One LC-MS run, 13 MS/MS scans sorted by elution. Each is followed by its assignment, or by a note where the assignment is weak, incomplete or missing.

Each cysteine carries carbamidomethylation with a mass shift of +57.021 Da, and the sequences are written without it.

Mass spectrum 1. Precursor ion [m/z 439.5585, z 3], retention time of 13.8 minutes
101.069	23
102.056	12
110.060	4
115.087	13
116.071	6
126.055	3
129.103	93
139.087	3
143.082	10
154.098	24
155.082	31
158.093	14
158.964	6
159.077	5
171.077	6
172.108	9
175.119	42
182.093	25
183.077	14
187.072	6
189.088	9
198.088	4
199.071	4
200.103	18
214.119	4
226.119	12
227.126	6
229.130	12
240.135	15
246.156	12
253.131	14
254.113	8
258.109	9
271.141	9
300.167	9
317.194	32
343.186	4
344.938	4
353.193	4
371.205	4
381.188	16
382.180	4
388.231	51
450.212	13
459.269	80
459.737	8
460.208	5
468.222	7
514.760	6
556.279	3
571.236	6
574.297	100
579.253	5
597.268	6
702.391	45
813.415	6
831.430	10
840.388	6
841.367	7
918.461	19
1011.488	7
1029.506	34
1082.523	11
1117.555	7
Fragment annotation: 175.119: y1 | 246.156: y2 | 317.194: y3 | 388.231: y4 | 459.269: y5 | 574.297: y6 | 702.391: y7 | 831.430: y8 | 918.461: y9 | 459.737: y9^2 | 1117.555: y11 | 200.103: b2 | 271.141: b3 | 158.093: y1-NH3 | 229.130: y2-NH3 | 300.167: y3-NH3 | 371.205: y4-NH3 | 556.279: y6-H2O | 343.186: y7-NH3^2 | 813.415: y8-H2O | 1029.506: y10-NH3 | 514.760: y10-H2O^2 | 182.093: b2-H2O | 183.077: b2-NH3 | 253.131: b3-H2O | 254.113: b3-NH3 | 381.188: b4-H2O | 468.222: b5-H2O | 597.268: b6-H2O | 840.388: b8-H2O | 841.367: b8-NH3 | 101.069: a1 | 172.108: a2 | 115.087: AA-CO internal | 143.082: AA internal | 159.077: DA-CO internal | 187.072: DA internal | 214.119: AAA internal | 258.109: DAA internal | 460.208: SEKD internal | 102.056: imm E
Putative IDs:
* QAAQSEKDAAAAR: 99%
Share of listed intensity explained: 72%; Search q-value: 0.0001; Measured neutral mass: 1315.654 Da

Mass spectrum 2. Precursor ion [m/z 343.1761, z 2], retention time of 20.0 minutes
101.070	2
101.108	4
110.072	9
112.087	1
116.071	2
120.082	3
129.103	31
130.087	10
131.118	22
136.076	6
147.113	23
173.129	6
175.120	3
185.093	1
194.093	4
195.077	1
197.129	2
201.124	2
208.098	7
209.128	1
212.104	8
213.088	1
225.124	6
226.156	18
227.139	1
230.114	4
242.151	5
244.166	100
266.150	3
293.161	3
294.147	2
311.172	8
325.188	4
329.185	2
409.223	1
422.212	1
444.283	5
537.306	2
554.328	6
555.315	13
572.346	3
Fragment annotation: no assignments
Putative IDs: unidentified
Measured neutral mass: 684.338 Da

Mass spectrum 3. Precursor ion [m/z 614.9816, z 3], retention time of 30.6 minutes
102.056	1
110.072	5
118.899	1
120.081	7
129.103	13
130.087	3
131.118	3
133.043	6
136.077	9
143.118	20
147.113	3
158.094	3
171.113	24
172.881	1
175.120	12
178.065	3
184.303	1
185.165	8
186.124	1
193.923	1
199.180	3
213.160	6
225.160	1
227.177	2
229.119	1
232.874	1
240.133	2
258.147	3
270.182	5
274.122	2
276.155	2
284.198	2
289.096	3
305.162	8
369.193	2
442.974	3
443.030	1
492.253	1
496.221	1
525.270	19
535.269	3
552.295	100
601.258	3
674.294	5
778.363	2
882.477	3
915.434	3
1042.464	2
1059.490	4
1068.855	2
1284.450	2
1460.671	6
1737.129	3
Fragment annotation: 147.113: y1 | 276.155: y2 | 915.434: y7 | 1059.490: y9 | 674.294: y11^2 | 1460.671: y12 | 171.113: b2 | 270.182: b3 | 129.103: y1-H2O | 130.087: y1-NH3 | 258.147: y2-H2O | 1042.464: y9-NH3 | 143.118: a2 | 284.198: AVL internal | 102.056: imm E | 110.072: imm H | 133.043: imm C(cam)
Putative IDs:
* VAVLLCQGSHDVCKEK: 99%
Share of listed intensity explained: 32%; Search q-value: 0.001; Measured neutral mass: 1841.923 Da

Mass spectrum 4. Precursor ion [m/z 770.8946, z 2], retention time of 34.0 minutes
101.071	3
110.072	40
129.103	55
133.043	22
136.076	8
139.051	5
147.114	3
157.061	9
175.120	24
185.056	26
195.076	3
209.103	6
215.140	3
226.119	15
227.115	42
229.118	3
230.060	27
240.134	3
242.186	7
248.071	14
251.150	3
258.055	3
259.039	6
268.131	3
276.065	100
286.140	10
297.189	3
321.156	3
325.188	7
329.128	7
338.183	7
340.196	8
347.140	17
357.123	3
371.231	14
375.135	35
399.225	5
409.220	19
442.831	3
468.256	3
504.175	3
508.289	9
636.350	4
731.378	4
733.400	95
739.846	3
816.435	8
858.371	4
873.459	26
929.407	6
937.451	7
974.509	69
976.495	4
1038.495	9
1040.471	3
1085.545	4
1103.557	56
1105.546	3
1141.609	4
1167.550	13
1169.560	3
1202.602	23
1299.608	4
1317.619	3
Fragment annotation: 227.115: y2 | 340.196: y3 | 468.256: y5 | 858.371: y8 | 929.407: y9 | 1299.608: y12 | 242.186: b2 | 371.231: b3 | 209.103: y2-H2O | 101.071: imm Q | 110.072: imm H | 133.043: imm C(cam)
Putative IDs:
* IKELQATCEGAIHA: 90%
Share of listed intensity explained: 17%; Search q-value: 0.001; Measured neutral mass: 1539.775 Da
Probable second peptide in the scan: CDVETGM[Oxidation]PQVAYR (2+, m/z 771.34): 175.120: y1 | 276.065: b2 | 338.183: y2 | 375.135: b3 | 409.220: y3 | 504.175: b4 | 508.289: y4 | 636.350: y5 | 733.400: y6 | 937.451: y8 | 1167.550: y10

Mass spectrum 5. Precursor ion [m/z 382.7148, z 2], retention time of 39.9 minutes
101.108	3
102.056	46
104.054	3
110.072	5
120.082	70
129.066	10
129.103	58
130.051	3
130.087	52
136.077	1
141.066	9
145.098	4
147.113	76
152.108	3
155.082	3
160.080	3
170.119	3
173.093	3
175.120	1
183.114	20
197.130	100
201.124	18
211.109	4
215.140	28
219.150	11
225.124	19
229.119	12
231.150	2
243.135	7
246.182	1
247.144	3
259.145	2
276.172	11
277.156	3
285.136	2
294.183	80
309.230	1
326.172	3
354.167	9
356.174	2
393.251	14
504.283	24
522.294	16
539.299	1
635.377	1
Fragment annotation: no assignments
Putative IDs: no reliable match
Measured neutral mass: 763.415 Da

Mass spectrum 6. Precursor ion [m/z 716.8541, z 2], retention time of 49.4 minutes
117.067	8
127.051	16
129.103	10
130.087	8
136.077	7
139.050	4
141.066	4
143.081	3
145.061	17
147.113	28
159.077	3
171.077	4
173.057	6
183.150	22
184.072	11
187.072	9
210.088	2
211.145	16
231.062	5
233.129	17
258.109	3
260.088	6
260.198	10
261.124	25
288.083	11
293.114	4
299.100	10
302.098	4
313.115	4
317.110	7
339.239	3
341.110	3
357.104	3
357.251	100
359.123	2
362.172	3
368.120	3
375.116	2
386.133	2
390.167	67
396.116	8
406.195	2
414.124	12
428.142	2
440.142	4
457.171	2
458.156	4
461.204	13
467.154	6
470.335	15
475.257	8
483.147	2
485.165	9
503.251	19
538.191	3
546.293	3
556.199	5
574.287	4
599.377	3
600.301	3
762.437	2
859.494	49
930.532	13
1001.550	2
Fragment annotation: 147.113: y1 | 260.198: y2 | 357.251: y3 | 470.335: y4 | 599.377: y5 | 762.437: y6 | 859.494: y7 | 930.532: y8 | 145.061: b2 | 317.110: b4 | 129.103: y1-H2O | 130.087: y1-NH3 | 339.239: y3-H2O | 127.051: b2-H2O | 184.072: b3-H2O | 299.100: b4-H2O | 414.124: b5-H2O | 485.165: b6-H2O | 556.199: b7-H2O | 117.067: a2 | 143.081: AA internal | 159.077: DA-CO internal | 173.057: GD internal | 183.150: IP-CO internal | 187.072: DA internal | 211.145: IP internal | 231.062: DD internal | 233.129: PY-CO internal | 258.109: DAA internal | 260.088: SGD internal | 261.124: PY internal | 288.083: GDD internal | 293.114: YE internal | 302.098: DDA internal | 359.123: GDDA internal | 375.116: SGDD internal | 390.167: PYE internal | 406.195: YEI internal | 461.204: APYE internal | 503.251: PYEI internal | 600.301: PYEIP internal | 136.077: imm Y
Putative IDs:
* GSGDDAAPYEIPLK: 99%
Share of listed intensity explained: 88%; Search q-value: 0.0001; Measured neutral mass: 1431.694 Da

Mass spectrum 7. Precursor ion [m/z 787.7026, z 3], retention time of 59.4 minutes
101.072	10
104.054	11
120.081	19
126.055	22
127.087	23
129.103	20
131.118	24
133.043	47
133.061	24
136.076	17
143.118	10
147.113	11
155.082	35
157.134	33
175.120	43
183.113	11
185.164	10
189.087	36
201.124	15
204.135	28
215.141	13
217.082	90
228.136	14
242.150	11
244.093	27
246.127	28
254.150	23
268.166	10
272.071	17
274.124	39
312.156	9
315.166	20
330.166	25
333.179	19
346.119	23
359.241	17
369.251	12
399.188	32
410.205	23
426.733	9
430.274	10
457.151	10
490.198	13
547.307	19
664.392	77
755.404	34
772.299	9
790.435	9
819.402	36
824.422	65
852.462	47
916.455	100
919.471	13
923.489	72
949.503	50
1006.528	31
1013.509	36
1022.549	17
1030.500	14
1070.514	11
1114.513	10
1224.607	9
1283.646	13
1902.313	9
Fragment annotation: 175.120: y1 | 819.402: y7 | 410.205: y7^2 | 916.455: y8 | 1013.509: y9 | 244.093: b2 | 755.404: y7-CH4SO | 852.462: y8-CH4SO | 1006.528: y10-CH4SO | 1224.607: y12-CH4SO | 772.299: b7-H2O | 101.072: imm Q | 104.054: imm M | 133.043: imm C(cam)
Putative IDs:
* DQTGCEVVAISMGPPPAESM[Oxidation]LR: 90%
Share of listed intensity explained: 29%; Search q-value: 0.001; Measured neutral mass: 2360.086 Da
Probable second peptide in the scan: SELCIQCGQCTVVCPHAAIR (3+, m/z 787.03): 217.082: b2 | 330.166: b3 | 359.241: y3 | 430.274: y4 | 490.198: b4 | 664.392: y6 | 824.422: y7 | 923.489: y8 | 1022.549: y9

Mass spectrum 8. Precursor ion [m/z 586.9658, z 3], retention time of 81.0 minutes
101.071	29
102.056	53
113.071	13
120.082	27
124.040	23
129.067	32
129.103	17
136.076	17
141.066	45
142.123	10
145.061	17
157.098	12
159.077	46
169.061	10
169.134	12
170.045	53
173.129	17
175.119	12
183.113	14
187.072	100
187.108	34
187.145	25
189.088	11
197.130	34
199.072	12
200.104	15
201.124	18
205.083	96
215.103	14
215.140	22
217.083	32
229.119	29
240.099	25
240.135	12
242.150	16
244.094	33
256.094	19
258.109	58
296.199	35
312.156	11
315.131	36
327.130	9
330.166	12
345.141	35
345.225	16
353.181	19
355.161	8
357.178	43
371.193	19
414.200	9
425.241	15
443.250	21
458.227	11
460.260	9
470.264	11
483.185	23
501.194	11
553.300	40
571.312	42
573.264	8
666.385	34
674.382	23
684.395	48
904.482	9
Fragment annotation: 205.083: y2 | 215.140: b2 | 443.250: b4 | 571.312: b5 | 684.395: b6 | 187.072: y2-H2O | 345.141: y4-H2O | 197.130: b2-H2O | 296.199: b3-H2O | 425.241: b4-H2O | 553.300: b5-H2O | 666.385: b6-H2O | 187.145: a2 | 200.104: GAA internal | 240.099: EGA-H2O internal | 244.094: GEG internal | 258.109: EGA internal | 312.156: TVE-H2O internal | 315.131: GEGA internal | 330.166: TVE internal | 353.181: EQL-H2O internal | 357.178: VEQ internal | 371.193: EQL internal | 458.227: TVEQ internal | 470.264: VEQL internal | 101.071: imm Q | 102.056: imm E
Putative IDs:
* LTVEQLLGEGAADVGTDA: 90%
Share of listed intensity explained: 57%; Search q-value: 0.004; Measured neutral mass: 1757.876 Da

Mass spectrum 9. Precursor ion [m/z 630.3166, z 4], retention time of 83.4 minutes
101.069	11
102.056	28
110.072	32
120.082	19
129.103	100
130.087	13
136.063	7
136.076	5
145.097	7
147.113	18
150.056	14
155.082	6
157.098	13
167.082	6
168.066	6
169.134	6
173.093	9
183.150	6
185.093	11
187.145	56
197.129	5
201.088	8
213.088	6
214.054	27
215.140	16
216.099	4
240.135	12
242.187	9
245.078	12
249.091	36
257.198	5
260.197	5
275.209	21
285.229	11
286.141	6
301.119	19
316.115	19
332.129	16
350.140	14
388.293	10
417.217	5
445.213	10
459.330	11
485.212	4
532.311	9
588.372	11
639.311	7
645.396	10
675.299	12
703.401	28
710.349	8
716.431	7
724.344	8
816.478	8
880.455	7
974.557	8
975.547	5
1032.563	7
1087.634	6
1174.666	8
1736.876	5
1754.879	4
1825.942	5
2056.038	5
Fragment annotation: 147.113: y1 | 275.209: y2 | 388.293: y3 | 459.330: y4 | 588.372: y5 | 703.401: y6 | 816.478: y7 | 974.557: y9 | 1087.634: y10 | 1174.666: y11 | 1754.879: y16 | 1825.942: y17 | 2056.038: y19 | 249.091: b2 | 350.140: b3 | 129.103: y1-H2O | 130.087: y1-NH3 | 257.198: y2-H2O | 1736.876: y16-H2O | 185.093: b2-CH4SO | 286.141: b3-CH4SO | 332.129: b3-H2O | 445.213: b4-H2O | 675.299: b6-H2O | 316.115: DEA internal | 102.056: imm E | 110.072: imm H
Putative IDs:
* TM[Oxidation]TIETAEEANHSIGTIDEALKK: 99%
Share of listed intensity explained: 54%; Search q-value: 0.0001; Measured neutral mass: 2517.237 Da

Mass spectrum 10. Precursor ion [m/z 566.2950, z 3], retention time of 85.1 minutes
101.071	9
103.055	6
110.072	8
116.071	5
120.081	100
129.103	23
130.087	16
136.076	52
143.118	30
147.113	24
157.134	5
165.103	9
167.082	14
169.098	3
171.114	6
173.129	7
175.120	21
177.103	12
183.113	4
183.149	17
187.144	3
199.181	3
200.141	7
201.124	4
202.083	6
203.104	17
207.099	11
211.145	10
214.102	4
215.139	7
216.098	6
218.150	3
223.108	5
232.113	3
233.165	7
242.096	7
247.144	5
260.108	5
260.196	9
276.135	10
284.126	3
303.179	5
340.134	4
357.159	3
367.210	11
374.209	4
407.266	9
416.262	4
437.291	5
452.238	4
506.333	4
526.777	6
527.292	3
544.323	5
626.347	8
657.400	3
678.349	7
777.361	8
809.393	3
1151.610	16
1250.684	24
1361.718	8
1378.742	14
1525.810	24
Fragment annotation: 147.113: y1 | 260.196: y2 | 407.266: y3 | 506.333: y4 | 260.108: b2 | 357.159: b3 | 129.103: y1-H2O | 130.087: y1-NH3 | 242.096: b2-H2O | 340.134: b3-NH3 | 452.238: b4-H2O | 101.071: a1 | 232.113: a2 | 374.209: PLY internal | 120.081: imm F | 136.076: imm Y
Putative IDs:
* QMPLYEDSNLVFLK: 90%
Share of listed intensity explained: 40%; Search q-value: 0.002; Measured neutral mass: 1695.863 Da

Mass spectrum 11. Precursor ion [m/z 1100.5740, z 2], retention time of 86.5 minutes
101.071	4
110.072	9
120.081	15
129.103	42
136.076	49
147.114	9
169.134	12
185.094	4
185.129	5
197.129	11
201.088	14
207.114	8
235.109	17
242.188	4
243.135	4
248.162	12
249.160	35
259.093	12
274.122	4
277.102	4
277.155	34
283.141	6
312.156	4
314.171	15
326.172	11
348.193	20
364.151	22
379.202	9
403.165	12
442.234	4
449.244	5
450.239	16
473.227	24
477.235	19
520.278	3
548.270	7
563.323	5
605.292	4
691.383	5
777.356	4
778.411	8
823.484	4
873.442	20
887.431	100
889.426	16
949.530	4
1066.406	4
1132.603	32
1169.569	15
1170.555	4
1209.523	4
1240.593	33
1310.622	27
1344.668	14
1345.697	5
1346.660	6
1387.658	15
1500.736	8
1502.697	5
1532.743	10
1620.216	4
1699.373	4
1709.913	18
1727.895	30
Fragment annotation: 277.102: y2 | 473.227: y4 | 887.431: b7 | 1169.569: b10 | 1240.593: b11 | 1387.658: b12 | 1500.736: b13 | 1727.895: b15 | 259.093: y2-H2O | 1709.913: b15-H2O | 283.141: PGQ internal | 326.172: IDP internal | 101.071: imm Q | 120.081: imm F
Putative IDs:
* MIREEIDPGQAFIKVPVEE: 90%
Share of listed intensity explained: 33%; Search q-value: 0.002; Measured neutral mass: 2199.133 Da
Probable second peptide in the scan: IYAELAGYGGSSDAYHLTSPDPSGISGALAMTK (3+, m/z 1100.87): 147.114: y1 | 248.162: y2 | 277.155: b2 | 348.193: b3 | 379.202: y3 | 450.239: y4 | 477.235: b4 | 563.323: y5 | 691.383: y7 | 778.411: y8 | 1132.603: y12

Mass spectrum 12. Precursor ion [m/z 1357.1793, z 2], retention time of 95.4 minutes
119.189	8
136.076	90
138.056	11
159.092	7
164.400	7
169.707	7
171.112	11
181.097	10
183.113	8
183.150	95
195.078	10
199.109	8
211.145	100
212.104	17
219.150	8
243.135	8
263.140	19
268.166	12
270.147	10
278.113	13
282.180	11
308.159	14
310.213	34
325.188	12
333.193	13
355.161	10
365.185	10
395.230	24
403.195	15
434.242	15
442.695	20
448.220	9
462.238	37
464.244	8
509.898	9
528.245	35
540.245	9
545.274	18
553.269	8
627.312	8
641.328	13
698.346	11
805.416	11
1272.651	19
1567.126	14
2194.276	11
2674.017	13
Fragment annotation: 333.193: y2 | 434.242: y3 | 805.416: y6 | 171.112: b2 | 448.220: b4 | 545.274: b5 | 528.245: b5-NH3 | 641.328: b6-NH3 | 268.166: GPI internal | 282.180: PIA internal | 310.213: PLV internal | 325.188: NPL internal | 136.076: imm Y | 159.092: imm W
Putative IDs:
* LGYNPLVGPIASSDVFYDELETWK: 90%
Share of listed intensity explained: 34%; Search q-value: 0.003; Measured neutral mass: 2712.344 Da

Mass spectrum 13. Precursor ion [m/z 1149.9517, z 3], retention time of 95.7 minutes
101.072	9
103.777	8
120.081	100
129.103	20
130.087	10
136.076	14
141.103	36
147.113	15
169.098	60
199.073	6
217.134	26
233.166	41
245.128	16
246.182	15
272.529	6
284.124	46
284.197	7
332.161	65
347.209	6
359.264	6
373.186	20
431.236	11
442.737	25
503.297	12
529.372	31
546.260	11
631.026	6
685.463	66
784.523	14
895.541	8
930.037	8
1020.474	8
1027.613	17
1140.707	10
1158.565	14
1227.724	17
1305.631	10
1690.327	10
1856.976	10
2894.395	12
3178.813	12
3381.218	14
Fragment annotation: 147.113: y1 | 246.182: y2 | 359.264: y3 | 529.372: y5 | 685.463: y7 | 784.523: y8 | 1027.613: y10 | 1140.707: y11 | 1227.724: y12 | 129.103: y1-H2O | 130.087: y1-NH3 | 233.166: a2 | 141.103: PA-CO internal | 169.098: PA internal | 217.134: FP-CO internal | 245.128: FP internal | 284.124: PAD internal | 284.197: GLL internal | 332.161: PAY internal | 373.186: PFQ internal | 546.260: PAYVD internal | 101.072: imm Q | 120.081: imm F | 136.076: imm Y
Putative IDs:
* FLPAYVDEQKAGVFPADPFQSLDQVGVGLLVK: 90%
Share of listed intensity explained: 78%; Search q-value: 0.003; Measured neutral mass: 3446.833 Da

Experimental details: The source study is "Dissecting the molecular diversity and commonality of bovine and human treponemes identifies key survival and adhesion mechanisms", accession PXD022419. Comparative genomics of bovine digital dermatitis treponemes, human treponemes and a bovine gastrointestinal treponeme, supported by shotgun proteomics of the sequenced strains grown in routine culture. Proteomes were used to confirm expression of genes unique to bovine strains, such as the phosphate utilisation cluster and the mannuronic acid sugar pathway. For digestion, trypsin was used. Acquired on Q Exactive.